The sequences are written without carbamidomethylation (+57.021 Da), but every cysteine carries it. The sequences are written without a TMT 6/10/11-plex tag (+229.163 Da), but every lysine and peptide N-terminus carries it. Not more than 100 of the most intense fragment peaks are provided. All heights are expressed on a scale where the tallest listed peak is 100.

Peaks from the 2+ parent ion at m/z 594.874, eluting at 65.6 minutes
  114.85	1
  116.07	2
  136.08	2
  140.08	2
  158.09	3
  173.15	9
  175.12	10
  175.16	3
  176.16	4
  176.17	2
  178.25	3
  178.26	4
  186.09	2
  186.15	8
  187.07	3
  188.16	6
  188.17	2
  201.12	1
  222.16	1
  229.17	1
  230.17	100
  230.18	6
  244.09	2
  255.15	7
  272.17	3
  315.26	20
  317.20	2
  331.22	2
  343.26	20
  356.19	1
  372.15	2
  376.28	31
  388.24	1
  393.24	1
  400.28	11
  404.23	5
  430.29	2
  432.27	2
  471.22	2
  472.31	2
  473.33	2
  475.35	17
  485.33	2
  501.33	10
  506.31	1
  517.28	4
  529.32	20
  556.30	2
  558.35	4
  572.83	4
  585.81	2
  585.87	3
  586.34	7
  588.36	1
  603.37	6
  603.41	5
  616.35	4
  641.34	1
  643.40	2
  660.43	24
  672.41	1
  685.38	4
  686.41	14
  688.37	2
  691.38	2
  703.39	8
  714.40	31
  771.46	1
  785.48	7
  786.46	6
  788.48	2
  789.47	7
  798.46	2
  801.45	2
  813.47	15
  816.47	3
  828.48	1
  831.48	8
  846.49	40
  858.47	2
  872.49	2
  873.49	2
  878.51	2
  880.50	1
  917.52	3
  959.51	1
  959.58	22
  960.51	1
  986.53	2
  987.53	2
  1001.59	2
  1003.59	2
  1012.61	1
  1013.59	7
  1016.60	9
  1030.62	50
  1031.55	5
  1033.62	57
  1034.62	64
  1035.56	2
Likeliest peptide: LGEGQVK
ID confidence: firm, 99%
PTMs: only the fixed ones
Elemental formula: C47[13C]8H95N11[15N]2O15
From protein: Uncharacterized protein (Dhaf_4157, B8FTS3)
Residues the ladder does not order: none
Peak assignments:
* 376.28 = y1 +K
* 475.35 = y2 +V
* 603.41 = y3 +Q
* 660.43 = y4 +G
* 789.47 = y5 +E
* 846.49 = y6 +G
* 343.26 = b1 +L
* 400.28 = b2 +G
* 529.32 = b3 +E
* 586.34 = b4 +G
* 714.40 = b5 +Q
* 813.47 = b6 +V
* 643.40 = y4-NH3
* 771.46 = y5-H2O
* 828.48 = y6-H2O
* 315.26 = a1
* 501.33 = a3
* 558.35 = a4
* 686.41 = a5
* 785.48 = a6
* 585.87 = precursor-H2O²⁺
* 244.09 = int GEG
* 372.15 = int GEGQ
* 230.17 = whole tag

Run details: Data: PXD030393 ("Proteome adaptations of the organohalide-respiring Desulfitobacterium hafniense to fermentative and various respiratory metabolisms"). The sample under study is from Desulfitobacterium hafniense DCB-2. Protease for the digest: trypsin. Instrument used: Orbitrap Fusion Lumos. Fragmentation used: HCD.